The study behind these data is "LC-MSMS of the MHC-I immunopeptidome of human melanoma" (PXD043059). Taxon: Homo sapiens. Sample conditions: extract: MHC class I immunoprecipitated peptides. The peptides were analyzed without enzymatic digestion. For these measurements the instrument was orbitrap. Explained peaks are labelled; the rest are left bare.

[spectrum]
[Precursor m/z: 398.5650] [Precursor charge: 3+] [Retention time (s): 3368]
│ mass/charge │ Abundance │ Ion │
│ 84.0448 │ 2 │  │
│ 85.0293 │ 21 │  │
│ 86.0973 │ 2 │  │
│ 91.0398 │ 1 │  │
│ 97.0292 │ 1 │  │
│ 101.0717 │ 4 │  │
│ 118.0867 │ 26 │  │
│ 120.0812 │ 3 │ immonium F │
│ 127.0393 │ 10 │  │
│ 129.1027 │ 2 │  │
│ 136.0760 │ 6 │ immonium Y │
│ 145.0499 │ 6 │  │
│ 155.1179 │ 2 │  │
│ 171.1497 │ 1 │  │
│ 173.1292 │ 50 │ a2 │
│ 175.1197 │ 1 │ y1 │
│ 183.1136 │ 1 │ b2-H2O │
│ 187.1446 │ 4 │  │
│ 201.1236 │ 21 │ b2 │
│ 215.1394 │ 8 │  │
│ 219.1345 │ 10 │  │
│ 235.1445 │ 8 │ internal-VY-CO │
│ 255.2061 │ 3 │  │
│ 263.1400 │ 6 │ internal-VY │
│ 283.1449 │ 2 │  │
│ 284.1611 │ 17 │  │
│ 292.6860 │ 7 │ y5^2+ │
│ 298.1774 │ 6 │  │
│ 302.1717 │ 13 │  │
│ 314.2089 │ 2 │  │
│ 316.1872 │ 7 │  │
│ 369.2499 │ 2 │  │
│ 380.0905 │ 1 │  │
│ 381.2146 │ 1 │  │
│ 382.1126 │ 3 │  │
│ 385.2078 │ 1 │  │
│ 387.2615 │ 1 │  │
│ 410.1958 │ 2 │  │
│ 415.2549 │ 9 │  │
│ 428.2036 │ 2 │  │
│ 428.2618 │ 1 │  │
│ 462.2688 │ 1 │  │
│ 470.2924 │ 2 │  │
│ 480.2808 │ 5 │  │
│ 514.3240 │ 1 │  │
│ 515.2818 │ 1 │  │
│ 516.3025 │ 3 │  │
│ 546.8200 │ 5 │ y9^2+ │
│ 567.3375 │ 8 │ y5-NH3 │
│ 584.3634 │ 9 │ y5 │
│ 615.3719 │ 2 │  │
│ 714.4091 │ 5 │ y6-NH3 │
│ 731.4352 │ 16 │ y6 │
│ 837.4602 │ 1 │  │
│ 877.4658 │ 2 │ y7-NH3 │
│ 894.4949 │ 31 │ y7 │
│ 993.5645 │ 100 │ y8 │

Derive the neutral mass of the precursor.
It is 1192.673 Da, since (m/z − 1.00728) × 3 gives that value.

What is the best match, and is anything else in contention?
TVVYFPVRGR [confident, 99%]

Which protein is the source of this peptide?
Glutathione S-transferase P (GSTP1, P09211), residues 5 to 14.

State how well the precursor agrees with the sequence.
m/z (calc) = 398.5645; error = +1.2 ppm.